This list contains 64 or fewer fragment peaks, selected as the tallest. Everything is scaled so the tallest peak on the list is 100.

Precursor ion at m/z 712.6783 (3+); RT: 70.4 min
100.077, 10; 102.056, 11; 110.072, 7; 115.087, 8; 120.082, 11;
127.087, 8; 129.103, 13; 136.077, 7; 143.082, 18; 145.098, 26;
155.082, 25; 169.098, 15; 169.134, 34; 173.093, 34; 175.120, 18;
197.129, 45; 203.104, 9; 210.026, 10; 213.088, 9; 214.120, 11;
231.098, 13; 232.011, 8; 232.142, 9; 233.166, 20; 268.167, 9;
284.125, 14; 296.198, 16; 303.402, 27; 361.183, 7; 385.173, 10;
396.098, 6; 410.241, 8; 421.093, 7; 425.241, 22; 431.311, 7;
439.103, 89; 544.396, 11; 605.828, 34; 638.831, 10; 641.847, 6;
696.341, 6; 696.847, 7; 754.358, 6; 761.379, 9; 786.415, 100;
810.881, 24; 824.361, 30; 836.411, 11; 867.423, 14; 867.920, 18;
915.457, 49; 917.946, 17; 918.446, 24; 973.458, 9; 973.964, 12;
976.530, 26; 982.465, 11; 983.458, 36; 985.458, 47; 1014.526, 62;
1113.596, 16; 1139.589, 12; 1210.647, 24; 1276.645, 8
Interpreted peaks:
m/z 175.12: y1
m/z 431.31: y3
m/z 544.40: y4
m/z 976.53: y8
m/z 1139.59: y9
m/z 1276.65: y10
m/z 638.83: y10++
m/z 696.34: y11++
m/z 810.88: y13++
m/z 867.42: y14++
m/z 917.95: y15++
m/z 982.47: y16++
m/z 173.09: b2
m/z 973.46: y16-H2O++
m/z 155.08: b2-H2O
m/z 284.13: b3-H2O
m/z 385.17: b4-H2O
m/z 145.10: a2
m/z 102.06: immonium E
m/z 110.07: immonium H
m/z 136.08: immonium Y
m/z 696.85: y11++ 13C
m/z 867.92: y14++ 13C
m/z 918.45: y15++ 13C
m/z 973.96: y16-H2O++ 13C
Putative peptide: ATETLNDDHYGMEDIKKR (very strong)
Modified residues: none
Chemical formula: C89H142N26O33S
Share of listed intensity explained: 30%
Cleavages seen: 11 of 17
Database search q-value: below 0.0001
Protein match: Lon protease homolog, mitochondrial (Lon, Q7KUT2)
Location: 524-541

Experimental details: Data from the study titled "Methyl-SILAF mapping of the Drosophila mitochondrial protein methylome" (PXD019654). The sample under study is from Drosophila melanogaster. Cleaved with trypsin. The peptide ions were fragmented by HCD.